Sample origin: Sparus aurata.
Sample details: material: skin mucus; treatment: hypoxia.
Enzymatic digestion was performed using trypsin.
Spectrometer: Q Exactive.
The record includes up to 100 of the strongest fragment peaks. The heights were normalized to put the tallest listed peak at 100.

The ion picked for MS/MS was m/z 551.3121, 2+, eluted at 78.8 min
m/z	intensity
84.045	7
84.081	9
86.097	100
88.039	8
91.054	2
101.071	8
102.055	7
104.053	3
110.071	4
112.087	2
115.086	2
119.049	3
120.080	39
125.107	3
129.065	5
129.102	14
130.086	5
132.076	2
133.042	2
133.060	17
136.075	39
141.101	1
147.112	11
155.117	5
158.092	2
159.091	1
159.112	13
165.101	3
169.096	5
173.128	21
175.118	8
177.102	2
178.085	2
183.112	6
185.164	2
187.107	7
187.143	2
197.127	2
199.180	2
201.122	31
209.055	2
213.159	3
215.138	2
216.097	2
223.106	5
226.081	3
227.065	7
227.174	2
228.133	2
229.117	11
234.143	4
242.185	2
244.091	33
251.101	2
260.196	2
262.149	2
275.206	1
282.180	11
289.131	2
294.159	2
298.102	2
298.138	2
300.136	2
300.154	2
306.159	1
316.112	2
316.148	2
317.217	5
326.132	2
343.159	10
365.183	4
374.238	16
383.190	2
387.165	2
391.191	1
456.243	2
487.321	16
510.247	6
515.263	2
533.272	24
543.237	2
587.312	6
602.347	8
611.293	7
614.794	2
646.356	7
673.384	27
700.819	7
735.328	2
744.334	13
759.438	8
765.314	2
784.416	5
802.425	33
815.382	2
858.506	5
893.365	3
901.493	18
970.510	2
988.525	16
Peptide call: LSVEADIGGLK
Probability: 99%
Intensity explained: 56%
Bond coverage: 10 of 10
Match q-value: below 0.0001
Source protein: Keratin, type I cytoskeletal 13-like (LOC115575999, A0A671WD09)
Precursor neutral mass: 1100.610 Da
Residues whose order the peaks leave open: none
Identified fragments: imm. E-H2O 84.05; imm. K-NH3 84.08; imm. L/I 86.10; imm. D 88.04; imm. E 102.06; y1-H2O 129.10; y1-NH3 130.09; y1 147.11; internal-SV-CO 159.11; internal-SV-H2O 169.10; a2 173.13; b2-H2O 183.11; internal-SV 187.11; b2 201.12; internal-IGG 228.13; internal-VE 229.12; y2-H2O 242.19; y2 260.20; b3-H2O 282.18; internal-EAD-H2O 298.10; internal-SVE-H2O 298.14; internal-VEA 300.15; internal-EAD 316.11; internal-SVE 316.15; y3 317.22; internal-DIGG 343.16; y4 374.24; y5 487.32; y6 602.35; y7 673.38; y8-H2O 784.42; y8 802.43; y9 901.49; y10-H2O 970.51; y10 988.53
Further peaks fit a co-eluting peptide: YSGDRGEAGFTGFMR [z=3] - y1 175.12; b2 251.10; y2 306.16; y4 510.25; y5 611.29; b7 765.31; y7 815.38; b9 893.37